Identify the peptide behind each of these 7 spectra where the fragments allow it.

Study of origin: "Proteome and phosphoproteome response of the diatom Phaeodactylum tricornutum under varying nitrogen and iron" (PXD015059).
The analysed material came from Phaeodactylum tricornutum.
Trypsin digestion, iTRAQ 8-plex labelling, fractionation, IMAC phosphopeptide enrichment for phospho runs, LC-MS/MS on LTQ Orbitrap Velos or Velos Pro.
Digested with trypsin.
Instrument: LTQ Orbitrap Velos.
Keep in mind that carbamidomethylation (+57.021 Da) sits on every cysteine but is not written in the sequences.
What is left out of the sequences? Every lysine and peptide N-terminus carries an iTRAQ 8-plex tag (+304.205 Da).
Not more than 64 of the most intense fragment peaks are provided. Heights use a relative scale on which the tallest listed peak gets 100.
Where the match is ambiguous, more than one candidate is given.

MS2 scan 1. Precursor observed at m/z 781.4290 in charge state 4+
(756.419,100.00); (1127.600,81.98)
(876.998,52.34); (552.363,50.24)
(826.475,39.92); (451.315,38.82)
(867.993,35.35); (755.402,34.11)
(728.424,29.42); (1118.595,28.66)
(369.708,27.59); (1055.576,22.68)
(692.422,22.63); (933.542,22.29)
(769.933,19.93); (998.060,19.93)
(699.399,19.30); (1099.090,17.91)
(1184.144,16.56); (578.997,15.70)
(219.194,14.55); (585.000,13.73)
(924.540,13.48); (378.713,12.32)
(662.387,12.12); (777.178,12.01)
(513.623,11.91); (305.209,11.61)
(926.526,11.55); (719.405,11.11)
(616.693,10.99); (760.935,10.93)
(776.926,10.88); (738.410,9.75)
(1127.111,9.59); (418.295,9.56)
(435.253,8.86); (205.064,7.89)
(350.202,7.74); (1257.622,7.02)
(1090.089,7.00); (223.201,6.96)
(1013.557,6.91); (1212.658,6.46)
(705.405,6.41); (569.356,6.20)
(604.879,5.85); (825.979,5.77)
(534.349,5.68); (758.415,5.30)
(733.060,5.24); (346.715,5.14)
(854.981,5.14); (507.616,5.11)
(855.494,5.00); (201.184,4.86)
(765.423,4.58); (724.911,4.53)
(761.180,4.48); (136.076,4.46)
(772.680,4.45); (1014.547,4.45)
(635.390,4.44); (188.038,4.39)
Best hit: LTADKAN[+0.9840]NTLTIEDSGIGM[+15.9949]TK [high]; else LTADKANN[+0.9840]TLTIEDSGIGM[+15.9949]TK [very low]
Same sequence; the site is what is uncertain.
Matched peaks, assuming the first:
(756.419,100.00) "y4"; (1127.600,81.98) "b16^2+"
(876.998,52.34) "b11^2+"; (552.363,50.24) "y2"
(826.475,39.92) "b10^2+"; (451.315,38.82) "y1"
(867.993,35.35) "b11-H2O^2+"; (755.402,34.11) "n/a"
(728.424,29.42) "n/a"; (1118.595,28.66) "b16-H2O^2+"
(369.708,27.59) "y4-H2O^2+"; (1055.576,22.68) "b14^2+"
(692.422,22.63) "y4-CH4SO"; (933.542,22.29) "b12^2+"
(769.933,19.93) "b9^2+"; (998.060,19.93) "b13^2+"
(699.399,19.30) "y3"; (1099.090,17.91) "b15^2+"
(1184.144,16.56) "b17^2+"; (578.997,15.70) "n/a"
(219.194,14.55) "n/a"; (585.000,13.73) "n/a"
(924.540,13.48) "b12-H2O^2+"; (378.713,12.32) "y4^2+"
(662.387,12.12) "b7^2+"; (777.178,12.01) "prec-NH3^4+"
(513.623,11.91) "n/a"; (305.209,11.61) "cleaved tag"
(926.526,11.55) "y6"; (719.405,11.11) "b8^2+"
(616.693,10.99) "n/a"; (760.935,10.93) "n/a"
(776.926,10.88) "prec-H2O^4+"; (738.410,9.75) "y4-H2O"
(1127.111,9.59) "n/a"; (418.295,9.56) "b1"
(435.253,8.86) "y5^2+"; (205.064,7.89) "int. GM[+15.9949]"
(350.202,7.74) "y3^2+"; (1257.622,7.02) "y9"
(1090.089,7.00) "b15-H2O^2+"; (223.201,6.96) "n/a"
(1013.557,6.91) "y7"; (1212.658,6.46) "b18^2+"
(705.405,6.41) "b4"; (569.356,6.20) "b5^2+"
(604.879,5.85) "b6^2+"; (825.979,5.77) "n/a"
(534.349,5.68) "y2-H2O"; (758.415,5.30) "n/a"
(733.060,5.24) "n/a"; (346.715,5.14) "y4-CH4SO^2+"
(854.981,5.14) "n/a"; (507.616,5.11) "n/a"
(855.494,5.00) "n/a"; (201.184,4.86) "n/a"
(765.423,4.58) "prec-CH4SO^4+"; (724.911,4.53) "n/a"
(761.180,4.48) "n/a"; (136.076,4.46) "n/a"
(772.680,4.45) "n/a"; (1014.547,4.45) "n/a"
(635.390,4.44) "n/a"; (188.038,4.39) "n/a"

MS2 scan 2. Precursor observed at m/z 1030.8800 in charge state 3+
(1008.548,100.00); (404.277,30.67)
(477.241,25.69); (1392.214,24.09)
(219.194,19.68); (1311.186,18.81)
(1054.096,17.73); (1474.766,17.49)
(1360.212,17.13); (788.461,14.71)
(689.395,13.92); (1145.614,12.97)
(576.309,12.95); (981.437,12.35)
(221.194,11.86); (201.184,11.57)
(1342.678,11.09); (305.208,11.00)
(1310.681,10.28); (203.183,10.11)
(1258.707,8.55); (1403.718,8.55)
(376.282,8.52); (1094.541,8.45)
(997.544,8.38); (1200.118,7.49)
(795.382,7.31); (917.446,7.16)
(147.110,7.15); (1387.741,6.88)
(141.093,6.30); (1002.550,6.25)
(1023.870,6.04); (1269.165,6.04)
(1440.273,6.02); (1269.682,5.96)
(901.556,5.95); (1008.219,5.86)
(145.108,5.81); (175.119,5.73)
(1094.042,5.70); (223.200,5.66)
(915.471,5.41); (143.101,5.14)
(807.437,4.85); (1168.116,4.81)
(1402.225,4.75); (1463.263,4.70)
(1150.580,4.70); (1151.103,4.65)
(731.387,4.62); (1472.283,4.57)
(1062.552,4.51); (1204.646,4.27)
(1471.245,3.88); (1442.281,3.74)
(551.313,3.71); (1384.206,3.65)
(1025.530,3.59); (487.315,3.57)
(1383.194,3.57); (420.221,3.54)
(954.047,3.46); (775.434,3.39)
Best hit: VM[+15.9949]EDADLSKSEIDEIVLVGGSTR with an M+3 precursor [very high]
Matched peaks:
(1008.548,100.00) "prec-CH4SO^3+"; (404.277,30.67) "b1"
(477.241,25.69) "y5"; (1392.214,24.09) "n/a"
(219.194,19.68) "n/a"; (1311.186,18.81) "y22-CH4SO^2+ isotope"
(1054.096,17.73) "y17^2+"; (1474.766,17.49) "y14"
(1360.212,17.13) "n/a"; (788.461,14.71) "y8"
(689.395,13.92) "y7"; (1145.614,12.97) "y11"
(576.309,12.95) "y6"; (981.437,12.35) "b6"
(221.194,11.86) "n/a"; (201.184,11.57) "n/a"
(1342.678,11.09) "y22^2+"; (305.208,11.00) "n/a"
(1310.681,10.28) "y22-CH4SO^2+"; (203.183,10.11) "n/a"
(1258.707,8.55) "y12"; (1403.718,8.55) "n/a"
(376.282,8.52) "a1"; (1094.541,8.45) "b7"
(997.544,8.38) "y16^2+"; (1200.118,7.49) "b16^2+"
(795.382,7.31) "b4"; (917.446,7.16) "b6-CH4SO"
(147.110,7.15) "n/a"; (1387.741,6.88) "y13"
(141.093,6.30) "n/a"; (1002.550,6.25) "n/a"
(1023.870,6.04) "prec-H2O^3+"; (1269.165,6.04) "y21^2+"
(1440.273,6.02) "n/a"; (1269.682,5.96) "n/a"
(901.556,5.95) "y9"; (1008.219,5.86) "n/a"
(145.108,5.81) "n/a"; (175.119,5.73) "y1"
(1094.042,5.70) "b14^2+"; (223.200,5.66) "n/a"
(915.471,5.41) "b11^2+"; (143.101,5.14) "n/a"
(807.437,4.85) "b9^2+"; (1168.116,4.81) "n/a"
(1402.225,4.75) "n/a"; (1463.263,4.70) "n/a"
(1150.580,4.70) "b15^2+"; (1151.103,4.65) "n/a"
(731.387,4.62) "b4-CH4SO"; (1472.283,4.57) "n/a"
(1062.552,4.51) "n/a"; (1204.646,4.27) "y20^2+"
(1471.245,3.88) "n/a"; (1442.281,3.74) "n/a"
(551.313,3.71) "b2"; (1384.206,3.65) "n/a"
(1025.530,3.59) "n/a"; (487.315,3.57) "b2-CH4SO"
(1383.194,3.57) "n/a"; (420.221,3.54) "y4"
(954.047,3.46) "y15^2+"; (775.434,3.39) "n/a"

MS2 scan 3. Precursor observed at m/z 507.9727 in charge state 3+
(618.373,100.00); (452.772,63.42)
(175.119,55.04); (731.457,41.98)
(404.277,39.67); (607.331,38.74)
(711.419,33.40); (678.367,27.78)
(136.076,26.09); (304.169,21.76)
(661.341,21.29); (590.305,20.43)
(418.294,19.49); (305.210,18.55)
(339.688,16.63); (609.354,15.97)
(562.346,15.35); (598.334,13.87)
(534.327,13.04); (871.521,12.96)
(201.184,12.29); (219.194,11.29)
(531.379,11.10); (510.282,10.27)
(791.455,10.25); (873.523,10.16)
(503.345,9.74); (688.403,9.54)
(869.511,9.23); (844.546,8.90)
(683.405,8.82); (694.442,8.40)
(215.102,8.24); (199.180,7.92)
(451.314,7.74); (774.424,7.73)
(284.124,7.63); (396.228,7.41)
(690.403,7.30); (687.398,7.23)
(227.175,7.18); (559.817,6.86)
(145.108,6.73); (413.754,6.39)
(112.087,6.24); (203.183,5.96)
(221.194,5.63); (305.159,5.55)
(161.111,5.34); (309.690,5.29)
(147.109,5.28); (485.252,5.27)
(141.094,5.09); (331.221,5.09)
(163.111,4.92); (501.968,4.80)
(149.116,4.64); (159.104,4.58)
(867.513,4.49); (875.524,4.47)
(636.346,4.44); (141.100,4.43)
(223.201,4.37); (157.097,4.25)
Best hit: VVDLLAP[+15.9949]YRR [moderate]
Matched peaks:
(618.373,100.00) "b3"; (452.772,63.42) "y7^2+"
(175.119,55.04) "y1"; (731.457,41.98) "b4"
(404.277,39.67) "b1"; (607.331,38.74) "y4"
(711.419,33.40) "n/a"; (678.367,27.78) "y5"
(136.076,26.09) "Imm-Y"; (304.169,21.76) "y4^2+"
(661.341,21.29) "y5-NH3"; (590.305,20.43) "y4-NH3"
(418.294,19.49) "n/a"; (305.210,18.55) "cleaved tag"
(339.688,16.63) "y5^2+"; (609.354,15.97) "n/a"
(562.346,15.35) "n/a"; (598.334,13.87) "n/a"
(534.327,13.04) "n/a"; (871.521,12.96) "n/a"
(201.184,12.29) "n/a"; (219.194,11.29) "n/a"
(531.379,11.10) "n/a"; (510.282,10.27) "y8^2+"
(791.455,10.25) "y6"; (873.523,10.16) "n/a"
(503.345,9.74) "b2"; (688.403,9.54) "n/a"
(869.511,9.23) "n/a"; (844.546,8.90) "b5"
(683.405,8.82) "n/a"; (694.442,8.40) "n/a"
(215.102,8.24) "int. VD"; (199.180,7.92) "int. LL-CO"
(451.314,7.74) "n/a"; (774.424,7.73) "y6-NH3"
(284.124,7.63) "n/a"; (396.228,7.41) "y6^2+"
(690.403,7.30) "n/a"; (687.398,7.23) "n/a"
(227.175,7.18) "int. LL"; (559.817,6.86) "y9^2+"
(145.108,6.73) "n/a"; (413.754,6.39) "n/a"
(112.087,6.24) "Imm-R-NH3"; (203.183,5.96) "n/a"
(221.194,5.63) "n/a"; (305.159,5.55) "n/a"
(161.111,5.34) "n/a"; (309.690,5.29) "n/a"
(147.109,5.28) "n/a"; (485.252,5.27) "n/a"
(141.094,5.09) "n/a"; (331.221,5.09) "y2"
(163.111,4.92) "n/a"; (501.968,4.80) "prec-H2O^3+"
(149.116,4.64) "n/a"; (159.104,4.58) "n/a"
(867.513,4.49) "n/a"; (875.524,4.47) "n/a"
(636.346,4.44) "n/a"; (141.100,4.43) "n/a"
(223.201,4.37) "n/a"; (157.097,4.25) "n/a"

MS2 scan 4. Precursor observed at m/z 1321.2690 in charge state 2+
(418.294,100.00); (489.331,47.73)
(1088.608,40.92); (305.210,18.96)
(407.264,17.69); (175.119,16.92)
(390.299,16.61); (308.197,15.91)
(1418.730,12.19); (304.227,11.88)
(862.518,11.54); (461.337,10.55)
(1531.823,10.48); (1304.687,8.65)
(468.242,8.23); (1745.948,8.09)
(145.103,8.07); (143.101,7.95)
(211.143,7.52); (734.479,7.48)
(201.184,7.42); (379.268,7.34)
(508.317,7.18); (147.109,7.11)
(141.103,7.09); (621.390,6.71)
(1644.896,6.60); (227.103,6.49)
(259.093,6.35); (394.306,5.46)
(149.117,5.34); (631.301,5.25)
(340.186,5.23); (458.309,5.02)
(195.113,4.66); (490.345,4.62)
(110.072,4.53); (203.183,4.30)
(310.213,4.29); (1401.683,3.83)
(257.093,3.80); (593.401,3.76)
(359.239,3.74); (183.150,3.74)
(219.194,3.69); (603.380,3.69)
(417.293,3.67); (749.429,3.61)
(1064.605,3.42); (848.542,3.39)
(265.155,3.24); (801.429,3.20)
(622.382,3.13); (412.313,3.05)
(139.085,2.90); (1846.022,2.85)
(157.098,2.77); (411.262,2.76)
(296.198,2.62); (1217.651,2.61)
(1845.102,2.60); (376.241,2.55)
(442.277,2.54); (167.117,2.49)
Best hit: LAPPLVTLLNSEPEIQYVALR with an M+1 precursor [very high]
Matched peaks:
(418.294,100.00) "b1"; (489.331,47.73) "b2"
(1088.608,40.92) "y9"; (305.210,18.96) "cleaved tag"
(407.264,17.69) "int. PPLV"; (175.119,16.92) "y1"
(390.299,16.61) "a1"; (308.197,15.91) "int. PPL"
(1418.730,12.19) "y12"; (304.227,11.88) "n/a"
(862.518,11.54) "y7"; (461.337,10.55) "a2"
(1531.823,10.48) "y13"; (1304.687,8.65) "y11"
(468.242,8.23) "int. PEIQ"; (1745.948,8.09) "y15"
(145.103,8.07) "n/a"; (143.101,7.95) "n/a"
(211.143,7.52) "int. PL"; (734.479,7.48) "n/a"
(201.184,7.42) "n/a"; (379.268,7.34) "n/a"
(508.317,7.18) "int. PPLVT"; (147.109,7.11) "n/a"
(141.103,7.09) "n/a"; (621.390,6.71) "n/a"
(1644.896,6.60) "y14"; (227.103,6.49) "int. EP"
(259.093,6.35) "n/a"; (394.306,5.46) "n/a"
(149.117,5.34) "n/a"; (631.301,5.25) "n/a"
(340.186,5.23) "int. PEI"; (458.309,5.02) "y4"
(195.113,4.66) "int. PP"; (490.345,4.62) "n/a"
(110.072,4.53) "n/a"; (203.183,4.30) "n/a"
(310.213,4.29) "int. PLV"; (1401.683,3.83) "y12-NH3"
(257.093,3.80) "n/a"; (593.401,3.76) "n/a"
(359.239,3.74) "y3"; (183.150,3.74) "int. PL-CO"
(219.194,3.69) "n/a"; (603.380,3.69) "n/a"
(417.293,3.67) "n/a"; (749.429,3.61) "y6"
(1064.605,3.42) "n/a"; (848.542,3.39) "n/a"
(265.155,3.24) "n/a"; (801.429,3.20) "n/a"
(622.382,3.13) "n/a"; (412.313,3.05) "n/a"
(139.085,2.90) "n/a"; (1846.022,2.85) "n/a"
(157.098,2.77) "n/a"; (411.262,2.76) "int. PLVT"
(296.198,2.62) "n/a"; (1217.651,2.61) "y10"
(1845.102,2.60) "n/a"; (376.241,2.55) "n/a"
(442.277,2.54) "n/a"; (167.117,2.49) "int. PP-CO"

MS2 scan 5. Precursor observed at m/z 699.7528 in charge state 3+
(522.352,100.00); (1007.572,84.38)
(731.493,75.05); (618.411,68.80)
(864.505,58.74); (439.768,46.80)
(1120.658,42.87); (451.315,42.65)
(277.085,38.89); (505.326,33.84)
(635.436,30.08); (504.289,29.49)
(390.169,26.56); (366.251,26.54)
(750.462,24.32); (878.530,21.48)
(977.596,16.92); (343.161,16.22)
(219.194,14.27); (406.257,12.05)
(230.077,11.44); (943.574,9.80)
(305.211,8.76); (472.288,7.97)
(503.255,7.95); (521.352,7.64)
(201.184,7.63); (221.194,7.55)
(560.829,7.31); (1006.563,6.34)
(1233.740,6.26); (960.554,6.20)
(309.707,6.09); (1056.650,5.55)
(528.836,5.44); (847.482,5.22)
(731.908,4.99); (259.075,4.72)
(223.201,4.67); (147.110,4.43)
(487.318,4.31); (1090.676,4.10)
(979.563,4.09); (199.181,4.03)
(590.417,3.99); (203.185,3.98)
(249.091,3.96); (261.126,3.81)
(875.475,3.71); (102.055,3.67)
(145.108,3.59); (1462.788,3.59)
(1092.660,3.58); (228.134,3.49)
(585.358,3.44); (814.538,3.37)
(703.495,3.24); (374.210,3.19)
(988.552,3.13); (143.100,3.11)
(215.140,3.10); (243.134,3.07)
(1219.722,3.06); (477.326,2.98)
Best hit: TVLIM[+15.9949]ELINN[+0.9840]IAK [very high]
Matched peaks:
(522.352,100.00) "y2"; (1007.572,84.38) "b6"
(731.493,75.05) "b4"; (618.411,68.80) "b3"
(864.505,58.74) "y5"; (439.768,46.80) "n/a"
(1120.658,42.87) "b7"; (451.315,42.65) "y1"
(277.085,38.89) "int. M[+15.9949]E"; (505.326,33.84) "b2"
(635.436,30.08) "y3"; (504.289,29.49) "n/a"
(390.169,26.56) "int. IM[+15.9949]E"; (366.251,26.54) "n/a"
(750.462,24.32) "y4"; (878.530,21.48) "b5"
(977.596,16.92) "y6"; (343.161,16.22) "int. INN[+0.9840]"
(219.194,14.27) "n/a"; (406.257,12.05) "b1"
(230.077,11.44) "int. NN[+0.9840]"; (943.574,9.80) "b6-CH4SO"
(305.211,8.76) "cleaved tag"; (472.288,7.97) "n/a"
(503.255,7.95) "n/a"; (521.352,7.64) "n/a"
(201.184,7.63) "n/a"; (221.194,7.55) "n/a"
(560.829,7.31) "n/a"; (1006.563,6.34) "n/a"
(1233.740,6.26) "b8"; (960.554,6.20) "y6-NH3"
(309.707,6.09) "y3-NH3^2+"; (1056.650,5.55) "b7-CH4SO"
(528.836,5.44) "n/a"; (847.482,5.22) "y5-NH3"
(731.908,4.99) "y10-NH3^2+"; (259.075,4.72) "int. M[+15.9949]E-H2O"
(223.201,4.67) "n/a"; (147.110,4.43) "n/a"
(487.318,4.31) "b2-H2O"; (1090.676,4.10) "y7"
(979.563,4.09) "n/a"; (199.181,4.03) "n/a"
(590.417,3.99) "a3"; (203.185,3.98) "n/a"
(249.091,3.96) "int. M[+15.9949]E-CO"; (261.126,3.81) "int. IM[+15.9949]"
(875.475,3.71) "n/a"; (102.055,3.67) "Imm-E"
(145.108,3.59) "n/a"; (1462.788,3.59) "b10"
(1092.660,3.58) "a7"; (228.134,3.49) "int. IN"
(585.358,3.44) "n/a"; (814.538,3.37) "n/a"
(703.495,3.24) "a4"; (374.210,3.19) "int. LIM[+15.9949]"
(988.552,3.13) "n/a"; (143.100,3.11) "n/a"
(215.140,3.10) "int. EL-CO"; (243.134,3.07) "int. EL"
(1219.722,3.06) "y8"; (477.326,2.98) "a2"

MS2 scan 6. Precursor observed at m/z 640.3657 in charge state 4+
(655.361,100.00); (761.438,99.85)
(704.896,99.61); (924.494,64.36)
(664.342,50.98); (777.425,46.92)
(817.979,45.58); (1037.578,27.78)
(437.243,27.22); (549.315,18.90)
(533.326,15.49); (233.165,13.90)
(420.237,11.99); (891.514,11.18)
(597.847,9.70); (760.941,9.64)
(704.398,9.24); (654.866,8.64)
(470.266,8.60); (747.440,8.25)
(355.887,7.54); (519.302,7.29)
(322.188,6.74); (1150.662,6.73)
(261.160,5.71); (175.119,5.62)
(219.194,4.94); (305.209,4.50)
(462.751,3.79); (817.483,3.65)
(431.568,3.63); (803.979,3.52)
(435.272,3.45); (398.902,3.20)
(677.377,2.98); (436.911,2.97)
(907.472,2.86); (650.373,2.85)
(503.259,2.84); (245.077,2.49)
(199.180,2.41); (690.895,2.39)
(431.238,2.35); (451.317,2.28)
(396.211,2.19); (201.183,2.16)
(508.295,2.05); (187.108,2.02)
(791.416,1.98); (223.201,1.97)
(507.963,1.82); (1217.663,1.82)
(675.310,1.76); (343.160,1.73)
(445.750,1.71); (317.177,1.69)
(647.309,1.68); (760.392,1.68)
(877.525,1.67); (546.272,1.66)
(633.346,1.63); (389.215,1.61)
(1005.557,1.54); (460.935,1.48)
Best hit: DVNKQ[+0.9840]DVLLFIDNIFR [very high]
Matched peaks:
(655.361,100.00) "b6^2+"; (761.438,99.85) "b8^2+"
(704.896,99.61) "b7^2+"; (924.494,64.36) "y7"
(664.342,50.98) "y5"; (777.425,46.92) "y6"
(817.979,45.58) "b9^2+"; (1037.578,27.78) "y8"
(437.243,27.22) "n/a"; (549.315,18.90) "y4"
(533.326,15.49) "b4^2+"; (233.165,13.90) "int. LF-CO"
(420.237,11.99) "b1"; (891.514,11.18) "b10^2+"
(597.847,9.70) "b5^2+"; (760.941,9.64) "n/a"
(704.398,9.24) "n/a"; (654.866,8.64) "n/a"
(470.266,8.60) "n/a"; (747.440,8.25) "n/a"
(355.887,7.54) "n/a"; (519.302,7.29) "b2"
(322.188,6.74) "y2"; (1150.662,6.73) "y9"
(261.160,5.71) "int. LF"; (175.119,5.62) "y1"
(219.194,4.94) "n/a"; (305.209,4.50) "cleaved tag"
(462.751,3.79) "y7^2+"; (817.483,3.65) "n/a"
(431.568,3.63) "n/a"; (803.979,3.52) "n/a"
(435.272,3.45) "y3"; (398.902,3.20) "n/a"
(677.377,2.98) "int. KQ[+0.9840]D"; (436.911,2.97) "n/a"
(907.472,2.86) "y7-NH3"; (650.373,2.85) "n/a"
(503.259,2.84) "n/a"; (245.077,2.49) "int. Q[+0.9840]D"
(199.180,2.41) "n/a"; (690.895,2.39) "n/a"
(431.238,2.35) "n/a"; (451.317,2.28) "n/a"
(396.211,2.19) "n/a"; (201.183,2.16) "n/a"
(508.295,2.05) "n/a"; (187.108,2.02) "n/a"
(791.416,1.98) "int. NKQ[+0.9840]D"; (223.201,1.97) "n/a"
(507.963,1.82) "n/a"; (1217.663,1.82) "n/a"
(675.310,1.76) "n/a"; (343.160,1.73) "int. IDN"
(445.750,1.71) "n/a"; (317.177,1.69) "n/a"
(647.309,1.68) "y5-NH3"; (760.392,1.68) "y6-NH3"
(877.525,1.67) "n/a"; (546.272,1.66) "n/a"
(633.346,1.63) "b3"; (389.215,1.61) "y6^2+"
(1005.557,1.54) "b12^2+"; (460.935,1.48) "n/a"

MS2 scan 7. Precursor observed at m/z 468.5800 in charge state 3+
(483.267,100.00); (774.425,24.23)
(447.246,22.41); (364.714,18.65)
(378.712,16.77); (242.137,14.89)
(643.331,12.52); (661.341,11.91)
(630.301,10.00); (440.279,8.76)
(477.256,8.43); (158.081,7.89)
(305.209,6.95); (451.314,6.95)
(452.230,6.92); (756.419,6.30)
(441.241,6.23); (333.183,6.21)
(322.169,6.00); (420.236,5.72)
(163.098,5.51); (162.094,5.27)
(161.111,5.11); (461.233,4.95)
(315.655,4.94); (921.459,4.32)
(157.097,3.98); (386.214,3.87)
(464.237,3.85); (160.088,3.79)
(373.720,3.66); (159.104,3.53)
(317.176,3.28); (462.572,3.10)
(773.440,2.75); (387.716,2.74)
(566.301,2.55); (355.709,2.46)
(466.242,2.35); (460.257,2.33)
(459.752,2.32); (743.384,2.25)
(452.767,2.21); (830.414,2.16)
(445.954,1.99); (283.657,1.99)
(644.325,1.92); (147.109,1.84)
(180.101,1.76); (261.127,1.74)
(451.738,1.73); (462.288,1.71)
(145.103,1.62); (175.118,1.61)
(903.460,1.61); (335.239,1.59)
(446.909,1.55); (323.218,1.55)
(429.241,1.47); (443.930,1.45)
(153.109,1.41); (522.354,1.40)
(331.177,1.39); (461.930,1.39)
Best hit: N[+0.9840]GPSLM[+15.9949]PGGPR [very high]
Matched peaks:
(483.267,100.00) "y5"; (774.425,24.23) "b5"
(447.246,22.41) "prec-CH4SO^3+"; (364.714,18.65) "n/a"
(378.712,16.77) "n/a"; (242.137,14.89) "y5^2+"
(643.331,12.52) "b4-H2O"; (661.341,11.91) "b4"
(630.301,10.00) "y6"; (440.279,8.76) "n/a"
(477.256,8.43) "b2"; (158.081,7.89) "n/a"
(305.209,6.95) "cleaved tag"; (451.314,6.95) "n/a"
(452.230,6.92) "n/a"; (756.419,6.30) "b5-H2O"
(441.241,6.23) "n/a"; (333.183,6.21) "n/a"
(322.169,6.00) "n/a"; (420.236,5.72) "b1"
(163.098,5.51) "n/a"; (162.094,5.27) "n/a"
(161.111,5.11) "n/a"; (461.233,4.95) "n/a"
(315.655,4.94) "y6^2+"; (921.459,4.32) "b6"
(157.097,3.98) "n/a"; (386.214,3.87) "y4"
(464.237,3.85) "y9^2+"; (160.088,3.79) "n/a"
(373.720,3.66) "n/a"; (159.104,3.53) "n/a"
(317.176,3.28) "n/a"; (462.572,3.10) "prec-H2O^3+"
(773.440,2.75) "n/a"; (387.716,2.74) "n/a"
(566.301,2.55) "y6-CH4SO"; (355.709,2.46) "n/a"
(466.242,2.35) "y5-NH3"; (460.257,2.33) "n/a"
(459.752,2.32) "n/a"; (743.384,2.25) "y7"
(452.767,2.21) "n/a"; (830.414,2.16) "y8"
(445.954,1.99) "n/a"; (283.657,1.99) "y6-CH4SO^2+"
(644.325,1.92) "b4-NH3"; (147.109,1.84) "n/a"
(180.101,1.76) "n/a"; (261.127,1.74) "int. LM[+15.9949]"
(451.738,1.73) "n/a"; (462.288,1.71) "n/a"
(145.103,1.62) "n/a"; (175.118,1.61) "y1"
(903.460,1.61) "b6-H2O"; (335.239,1.59) "n/a"
(446.909,1.55) "n/a"; (323.218,1.55) "n/a"
(429.241,1.47) "n/a"; (443.930,1.45) "n/a"
(153.109,1.41) "n/a"; (522.354,1.40) "n/a"
(331.177,1.39) "n/a"; (461.930,1.39) "n/a"